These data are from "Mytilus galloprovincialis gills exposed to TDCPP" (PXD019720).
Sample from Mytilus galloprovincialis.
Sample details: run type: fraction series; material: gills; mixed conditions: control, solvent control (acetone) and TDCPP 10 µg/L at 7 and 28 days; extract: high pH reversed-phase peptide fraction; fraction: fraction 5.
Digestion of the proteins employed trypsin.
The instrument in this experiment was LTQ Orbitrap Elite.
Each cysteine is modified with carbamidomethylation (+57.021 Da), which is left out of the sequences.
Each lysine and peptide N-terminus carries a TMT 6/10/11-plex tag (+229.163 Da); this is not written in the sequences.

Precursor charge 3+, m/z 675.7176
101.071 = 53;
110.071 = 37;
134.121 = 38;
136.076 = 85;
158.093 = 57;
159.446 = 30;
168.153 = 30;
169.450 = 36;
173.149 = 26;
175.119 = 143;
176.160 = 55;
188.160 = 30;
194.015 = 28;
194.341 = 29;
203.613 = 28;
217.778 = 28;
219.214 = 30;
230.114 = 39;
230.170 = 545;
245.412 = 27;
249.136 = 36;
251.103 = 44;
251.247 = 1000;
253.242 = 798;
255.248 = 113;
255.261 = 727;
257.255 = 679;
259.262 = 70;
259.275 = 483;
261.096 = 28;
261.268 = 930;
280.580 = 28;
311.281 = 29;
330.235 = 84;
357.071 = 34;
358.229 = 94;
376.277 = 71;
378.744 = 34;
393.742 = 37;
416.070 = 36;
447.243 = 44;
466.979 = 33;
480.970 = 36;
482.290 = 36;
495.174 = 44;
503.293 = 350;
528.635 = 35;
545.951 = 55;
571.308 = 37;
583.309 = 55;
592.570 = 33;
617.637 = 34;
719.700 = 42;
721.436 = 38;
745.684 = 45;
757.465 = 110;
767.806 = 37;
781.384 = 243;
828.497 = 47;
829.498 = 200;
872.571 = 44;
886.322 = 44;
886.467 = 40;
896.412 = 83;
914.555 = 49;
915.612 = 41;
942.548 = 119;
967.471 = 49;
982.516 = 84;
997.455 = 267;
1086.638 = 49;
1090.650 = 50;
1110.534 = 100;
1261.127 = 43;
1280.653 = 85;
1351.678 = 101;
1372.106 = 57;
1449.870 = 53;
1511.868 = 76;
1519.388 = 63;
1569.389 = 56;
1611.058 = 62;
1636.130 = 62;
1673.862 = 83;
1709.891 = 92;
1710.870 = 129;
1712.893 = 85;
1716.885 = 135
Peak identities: 175.119 is y1 +R, 503.293 is y4 +TQV, 781.384 is y6 +YD, 896.412 is y7 +D, 997.455 is y8 +T, 1110.534 is y9 +L, 1280.653 is y11 +GL, 1351.678 is y12 +A, 915.612 is b5, 158.093 is y1-NH3, 101.071 is imm(Q), 136.076 is imm(Y), 230.170 is intact tag
Putative peptide: SKAGLLTDYDTQVR
Certainty: 90%
Also possible: none close
Modifications: only the fixed ones; Elemental formula: C83[13C]8H151N21[15N]2O28; Calculated monoisotopic mass: 2024.1308 Da; Error: +0.1 ppm; Share of listed intensity explained: 21%; Bond coverage: 8 of 13; From protein: Mitochondria-eating protein (MGAL_10B062351, A0A8B6E895); Location: 188-201; Observed mass: 2024.131 Da; Residues whose order the peaks leave open: S1-K2, G4-L5, Y9-D10, T11-V13